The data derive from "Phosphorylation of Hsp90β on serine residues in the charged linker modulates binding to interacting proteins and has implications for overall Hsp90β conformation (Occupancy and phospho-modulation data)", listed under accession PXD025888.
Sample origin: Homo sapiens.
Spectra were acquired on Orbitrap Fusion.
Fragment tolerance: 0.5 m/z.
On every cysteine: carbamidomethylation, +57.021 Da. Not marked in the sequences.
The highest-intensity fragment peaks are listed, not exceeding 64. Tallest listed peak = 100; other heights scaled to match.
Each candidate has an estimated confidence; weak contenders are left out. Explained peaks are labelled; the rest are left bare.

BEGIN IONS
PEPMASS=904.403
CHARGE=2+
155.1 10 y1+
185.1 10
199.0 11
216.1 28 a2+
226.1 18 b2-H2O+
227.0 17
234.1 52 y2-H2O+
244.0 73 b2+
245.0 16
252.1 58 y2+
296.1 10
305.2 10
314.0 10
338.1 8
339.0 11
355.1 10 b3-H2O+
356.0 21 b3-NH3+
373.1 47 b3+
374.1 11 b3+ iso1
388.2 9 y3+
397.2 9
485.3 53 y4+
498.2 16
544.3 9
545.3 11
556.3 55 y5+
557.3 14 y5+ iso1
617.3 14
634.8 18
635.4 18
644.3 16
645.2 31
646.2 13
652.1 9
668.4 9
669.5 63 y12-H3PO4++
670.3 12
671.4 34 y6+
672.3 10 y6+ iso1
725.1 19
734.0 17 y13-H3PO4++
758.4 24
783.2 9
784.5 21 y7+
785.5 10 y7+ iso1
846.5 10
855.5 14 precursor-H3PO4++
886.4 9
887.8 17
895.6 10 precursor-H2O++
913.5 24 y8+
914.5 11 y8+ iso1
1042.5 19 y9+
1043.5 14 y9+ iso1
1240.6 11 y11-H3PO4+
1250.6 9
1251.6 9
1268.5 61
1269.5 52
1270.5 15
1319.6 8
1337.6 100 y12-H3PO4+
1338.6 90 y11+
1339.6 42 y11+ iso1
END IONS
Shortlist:
1) NEEPS[+79.9663]EEEIDAPK[+8.0142]PK[+8.0142] (prob. 0.99)
Mods: phosphorylation on S5, a heavy SILAC label on K13 and a heavy SILAC label on K15
Chemical formula: C60[13C]12H115N14[15N]4O33P
Intensity explained: 64%
Cleavages seen: 12 of 14
Protein match: Nucleolar RNA helicase 2 (DDX21, Q9NR30)
Precursor neutral mass: 1806.791 Da
Order not shown by the fragments: N1-E2, S5-E6